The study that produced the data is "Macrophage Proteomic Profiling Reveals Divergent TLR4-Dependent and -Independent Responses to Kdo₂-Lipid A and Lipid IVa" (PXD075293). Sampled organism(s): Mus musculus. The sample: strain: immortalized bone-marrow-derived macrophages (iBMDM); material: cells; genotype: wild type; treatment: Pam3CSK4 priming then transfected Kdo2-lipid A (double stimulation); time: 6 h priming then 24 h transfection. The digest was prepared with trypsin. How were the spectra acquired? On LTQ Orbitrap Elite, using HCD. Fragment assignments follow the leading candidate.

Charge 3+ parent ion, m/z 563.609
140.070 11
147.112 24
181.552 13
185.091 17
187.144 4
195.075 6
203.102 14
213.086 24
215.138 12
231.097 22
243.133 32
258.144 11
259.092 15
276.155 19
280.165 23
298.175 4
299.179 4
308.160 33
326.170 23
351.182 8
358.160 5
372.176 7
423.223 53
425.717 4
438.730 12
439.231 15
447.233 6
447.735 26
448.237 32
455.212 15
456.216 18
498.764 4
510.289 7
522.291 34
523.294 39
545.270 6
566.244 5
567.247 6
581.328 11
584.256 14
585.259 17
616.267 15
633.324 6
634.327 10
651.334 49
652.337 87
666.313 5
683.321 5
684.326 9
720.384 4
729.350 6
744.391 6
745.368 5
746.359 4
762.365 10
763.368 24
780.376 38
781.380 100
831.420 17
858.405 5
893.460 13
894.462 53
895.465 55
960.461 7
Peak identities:
mz,ion
147.11,y1 +K
510.29,y4 +YSL
581.33,y5 +A
744.39,y6 +Y
831.42,y7 +S
960.46,y8 +E
616.27,b5
729.35,b6 +L
Shortlist:
1. DTRNELESYAYSLK	high, 90%
Modified residues: none; Formula: C73H113N19O27; Monoisotopic mass: 1687.8053 Da; Intensity explained: 8%; Bond coverage: 7 of 13; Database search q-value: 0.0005; Neutral mass: 1687.805 Da; Stretches of unproven order: D1-E5, Y11-L13